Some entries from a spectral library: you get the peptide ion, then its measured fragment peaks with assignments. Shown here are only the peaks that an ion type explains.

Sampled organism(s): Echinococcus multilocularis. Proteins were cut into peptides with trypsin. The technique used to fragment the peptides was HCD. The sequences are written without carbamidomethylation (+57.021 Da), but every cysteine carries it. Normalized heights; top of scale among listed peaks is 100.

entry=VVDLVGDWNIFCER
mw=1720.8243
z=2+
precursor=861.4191
peak 120.081 8.1 imm. F
peak 133.043 2.8 imm. C(cam)
peak 158.092 2.0 y1-NH3
peak 159.091 5.3 imm. W
peak 171.149 39.8 a2
peak 175.119 17.0 y1
peak 185.165 6.9 int. LV-CO
peak 199.144 30.3 b2
peak 201.124 17.3 int. DL-CO
peak 213.160 5.1 int. LV
peak 215.102 3.4 int. VD
peak 228.135 1.6 int. NI
peak 229.118 22.4 int. DL
peak 272.123 2.6 int. VGD
peak 301.129 2.9 int. WN
peak 304.161 3.7 y2
peak 314.171 100.0 b3
peak 328.186 35.7 int. VDL
peak 359.135 1.4 int. GDW
peak 385.208 3.2 int. DLVG
peak 399.261 20.3 a4
peak 427.256 27.5 b4
peak 447.170 3.6 y3-NH3
peak 464.193 10.5 y3
peak 473.178 2.8 int. GDWN
peak 594.231 3.2 y4-NH3
peak 611.261 22.0 y4
peak 724.345 8.7 y5
peak 838.386 14.2 y6
peak 1024.469 40.4 y7
peak 1139.495 8.7 y8
peak 1178.513 2.2 y9-H2O
peak 1179.481 3.8 y9-NH3
peak 1196.514 74.6 y9
peak 1295.585 22.4 y10
peak 1523.699 6.8 y12
Estimated confidence: firm

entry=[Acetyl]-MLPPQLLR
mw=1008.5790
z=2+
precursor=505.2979
peak 70.066 40.9 imm. P
peak 84.045 1.3 imm. Q-NH3
peak 86.097 100.0 imm. L/I
peak 101.071 1.5 imm. Q
peak 104.053 3.1 imm. M
peak 146.063 6.1 a1
peak 158.093 1.9 y1-NH3
peak 174.058 5.8 b1
peak 175.119 12.7 y1
peak 183.149 5.9 int. LP-CO
peak 199.180 6.8 int. LL-CO
peak 211.144 3.2 int. LP
peak 226.119 4.1 int. PQ
peak 227.176 2.6 int. LL
peak 271.178 1.7 y2-NH3
peak 287.143 2.8 b2
peak 288.203 2.3 y2
peak 305.190 1.6 y5-NH3^2
peak 313.702 23.8 y5^2
peak 339.204 2.5 int. PQL
peak 362.229 42.0 y6^2
peak 384.263 1.1 y3-NH3
peak 401.288 4.1 y3
peak 436.255 3.0 int. LPPQ
peak 529.345 7.6 y4
peak 549.342 2.5 int. PPQLL
peak 626.398 38.3 y5
peak 706.419 3.4 y6-NH3
peak 723.451 46.2 y6
peak 836.528 3.1 y7
Estimated confidence: firm

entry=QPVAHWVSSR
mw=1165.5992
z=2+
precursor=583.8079
peak 84.045 10.3 imm. Q-NH3
peak 101.072 7.0 a1
peak 110.072 63.9 imm. H
peak 112.087 13.2 imm. R-NH3
peak 129.113 5.1 imm. R
peak 143.118 4.0 int. VA-CO
peak 157.110 4.2 y1-H2O
peak 158.092 12.9 y1-NH3
peak 159.092 16.8 imm. W
peak 169.134 5.8 int. PV-CO
peak 171.114 3.9 int. VA
peak 175.119 57.9 y1
peak 197.129 10.2 int. PV
peak 208.108 50.5 b2-H2O
peak 209.089 5.1 b2-NH3
peak 245.125 3.4 y2-NH3
peak 262.150 5.7 y2
peak 307.176 5.4 b3-H2O
peak 308.163 9.4 b3-NH3
peak 332.156 5.8 y3-NH3
peak 349.184 24.0 y3
peak 378.211 6.7 b4-H2O
peak 386.198 29.8 y6^2
peak 395.186 4.2 int. AHW
peak 412.715 4.6 y7-H2O^2
peak 421.716 8.0 y7^2
peak 448.251 33.3 y4
peak 494.251 5.2 int. VAHW
peak 515.275 7.3 b5-H2O
peak 516.255 21.5 b5-NH3
peak 519.777 7.2 y9^2
peak 574.801 100.0 precursor-H2O^2
peak 634.331 67.2 y5
peak 702.336 7.5 b6-NH3
peak 771.390 30.5 y6
peak 801.407 5.7 b7-NH3
peak 824.424 18.9 y7-H2O
peak 825.408 11.3 y7-NH3
peak 842.427 26.0 y7
peak 941.495 25.3 y8
Estimated confidence: firm